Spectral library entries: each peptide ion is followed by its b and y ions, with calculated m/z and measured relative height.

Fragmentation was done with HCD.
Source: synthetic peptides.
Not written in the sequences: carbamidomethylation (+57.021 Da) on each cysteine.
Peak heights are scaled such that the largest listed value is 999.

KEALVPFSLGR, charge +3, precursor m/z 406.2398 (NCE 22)
216.632 20 y4++
232.140 70 y2
258.145 50 b2
271.171 10 b5++
319.697 80 b6++
329.182 20 b3
338.692 999 y6++
345.224 90 y3
432.257 539 y4
442.266 330 b4
541.334 699 b5
579.325 270 y5
638.387 30 b6
676.378 300 y6
785.456 30 b7

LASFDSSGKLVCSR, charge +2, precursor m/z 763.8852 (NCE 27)
175.119 30 y1
185.128 340 b2
262.151 30 y2
272.160 200 b3
410.229 50 y7++
419.229 50 b4
422.182 80 y3
453.745 30 y8++
497.261 120 y9++
521.250 210 y4
534.256 60 b5
554.774 150 y10++
621.288 50 b6
628.309 250 y11++
634.334 110 y5
671.825 210 y12++
707.343 80 y13++
762.429 30 y6
819.451 999 y7
893.436 30 b9
906.483 909 y8
993.515 390 y9
1105.589 20 b11
1108.542 470 y10
1255.610 569 y11
1342.642 40 y12

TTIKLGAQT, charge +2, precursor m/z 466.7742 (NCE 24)
120.066 260 y1
203.103 559 b2
407.245 180 b8++
489.267 90 y5
557.366 110 b5
617.362 290 y6
685.424 330 b7
730.446 999 y7
813.483 260 b8
831.493 160 y8

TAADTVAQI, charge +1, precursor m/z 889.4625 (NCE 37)
132.102 20 y1
173.092 999 b2
244.129 400 b3
260.160 70 y2
331.198 30 y3
359.156 669 b4
460.204 290 b5
559.272 100 b6
630.309 40 b7

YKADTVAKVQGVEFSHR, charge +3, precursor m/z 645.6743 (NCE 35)
175.119 519 y1
292.166 430 b2
312.178 110 y2
338.164 10 y5++
363.203 200 b3
399.210 210 y3
416.209 40 y7++
478.230 70 b4
480.238 40 y8++
529.773 50 y9++
546.278 430 y4
579.277 40 b5
593.820 240 y10++
629.339 240 y11++
675.321 490 y5
678.346 70 b6
678.873 70 y12++
729.397 150 y13++
749.383 80 b7
774.389 180 y6
786.910 140 y14++
822.429 420 y15++
831.411 999 y7
877.478 50 b8
886.476 40 y16++
959.469 869 y8
976.546 20 b9
1058.538 819 y9
1186.633 300 y10
1257.670 310 y11
1356.738 20 y12

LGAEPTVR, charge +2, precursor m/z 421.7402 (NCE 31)
171.113 360 b2
175.119 90 y1
236.648 120 y4++
242.150 160 b3
274.187 20 y2
371.193 30 b4
375.235 40 y3
472.288 999 y4
601.330 170 y5
672.367 300 y6
729.389 959 y7